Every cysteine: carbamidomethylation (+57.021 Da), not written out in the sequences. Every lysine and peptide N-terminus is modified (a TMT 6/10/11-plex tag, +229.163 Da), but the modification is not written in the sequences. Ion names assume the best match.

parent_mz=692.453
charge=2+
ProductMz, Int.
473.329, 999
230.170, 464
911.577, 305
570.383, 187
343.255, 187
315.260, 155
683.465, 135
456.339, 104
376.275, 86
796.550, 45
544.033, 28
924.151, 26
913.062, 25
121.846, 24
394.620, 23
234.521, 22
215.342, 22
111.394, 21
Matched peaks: whole tag (230.170), a1 (315.260), b1 (343.255), y1 (376.275), b2 (456.339), y2 (473.329), b3 (570.383), b4 (683.465), b5 (796.550), b6 (911.577)
Likeliest peptide: LLNILDPK [0.99]
Mods: only the fixed ones
Formula: C59[13C]8H116N12[15N]2O16
Theoretical neutral mass: 1382.8903 Da
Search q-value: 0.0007
Observed mass: 1382.891 Da
Stretches of unproven order: none

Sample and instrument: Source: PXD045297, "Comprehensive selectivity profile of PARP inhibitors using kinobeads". Species: Homo sapiens. The sample: material: lysate mix of HEK293, K-562, HepG2 cells and placenta; method: kinobeads pull-down, TMT labelled. The protein sample was treated with trypsin for digestion.